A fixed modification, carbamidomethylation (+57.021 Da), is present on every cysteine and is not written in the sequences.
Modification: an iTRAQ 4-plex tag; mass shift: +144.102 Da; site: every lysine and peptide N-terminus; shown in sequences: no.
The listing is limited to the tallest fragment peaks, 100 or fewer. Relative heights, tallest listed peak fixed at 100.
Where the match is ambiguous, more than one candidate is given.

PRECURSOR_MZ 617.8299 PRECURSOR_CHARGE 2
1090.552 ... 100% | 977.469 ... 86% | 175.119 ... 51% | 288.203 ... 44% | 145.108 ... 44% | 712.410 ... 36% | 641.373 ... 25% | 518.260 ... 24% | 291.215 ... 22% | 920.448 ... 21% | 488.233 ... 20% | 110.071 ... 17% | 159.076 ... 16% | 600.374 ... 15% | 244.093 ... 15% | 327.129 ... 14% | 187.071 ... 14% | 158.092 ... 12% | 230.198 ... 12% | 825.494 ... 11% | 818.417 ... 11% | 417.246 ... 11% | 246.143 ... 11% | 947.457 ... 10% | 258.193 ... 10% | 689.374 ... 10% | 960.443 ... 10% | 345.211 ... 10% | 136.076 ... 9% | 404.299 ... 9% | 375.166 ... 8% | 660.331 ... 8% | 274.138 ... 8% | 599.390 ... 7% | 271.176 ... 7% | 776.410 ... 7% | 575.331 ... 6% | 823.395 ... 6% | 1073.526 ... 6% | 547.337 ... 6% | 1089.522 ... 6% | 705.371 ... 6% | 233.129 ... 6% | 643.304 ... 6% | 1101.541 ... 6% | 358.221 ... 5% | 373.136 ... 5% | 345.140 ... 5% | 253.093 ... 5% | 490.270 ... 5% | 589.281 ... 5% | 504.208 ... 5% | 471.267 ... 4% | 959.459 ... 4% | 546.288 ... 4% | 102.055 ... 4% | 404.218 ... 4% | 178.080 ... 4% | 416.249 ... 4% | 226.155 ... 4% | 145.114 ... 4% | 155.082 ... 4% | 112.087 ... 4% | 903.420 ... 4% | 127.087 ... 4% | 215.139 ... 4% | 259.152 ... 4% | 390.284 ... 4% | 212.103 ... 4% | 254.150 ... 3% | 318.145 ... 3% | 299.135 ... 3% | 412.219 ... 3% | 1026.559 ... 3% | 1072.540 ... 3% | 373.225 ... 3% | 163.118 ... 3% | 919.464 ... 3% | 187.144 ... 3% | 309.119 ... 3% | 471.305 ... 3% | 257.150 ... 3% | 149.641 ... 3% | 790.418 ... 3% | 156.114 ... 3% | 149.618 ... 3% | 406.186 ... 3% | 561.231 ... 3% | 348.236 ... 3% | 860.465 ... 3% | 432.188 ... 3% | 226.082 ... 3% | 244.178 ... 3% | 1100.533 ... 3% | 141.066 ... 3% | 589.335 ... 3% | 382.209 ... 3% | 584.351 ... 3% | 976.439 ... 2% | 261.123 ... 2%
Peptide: LGPYNEELR
How sure: very high
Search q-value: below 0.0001
Measured neutral mass: 1233.645 Da
Order taken from the database: none
Peak identities: 102.055 imm. E, 112.087 imm. R-NH3, 136.076 imm. Y, 145.108 cleaved tag, 158.092 y(1)-NH3, 175.119 y(1), 230.198 a(1), 258.193 b(1), 271.176 y(2)-NH3, 288.203 y(2), 318.145 GPY internal, 373.136 NEE internal, 375.166 PYN internal, 417.246 y(3), 432.188 GPYN internal, 504.208 PYNE internal, 546.288 y(4), 547.337 a(4), 575.331 b(4), 643.304 y(5)-NH3, 660.331 y(5), 689.374 b(5), 790.418 a(6), 818.417 b(6), 823.395 y(6), 903.420 y(7)-NH3, 919.464 a(7), 920.448 y(7), 947.457 b(7), 959.459 y(8)-H2O, 960.443 y(8)-NH3, 977.469 y(8)

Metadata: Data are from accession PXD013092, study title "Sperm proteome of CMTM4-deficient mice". Source organism: Mus musculus. Conditions of this sample: material: sperm; itraq mix: Cmtm4 knockout and wild type. Proteins were subjected to digestion with trypsin. Instrument for these spectra: Q Exactive.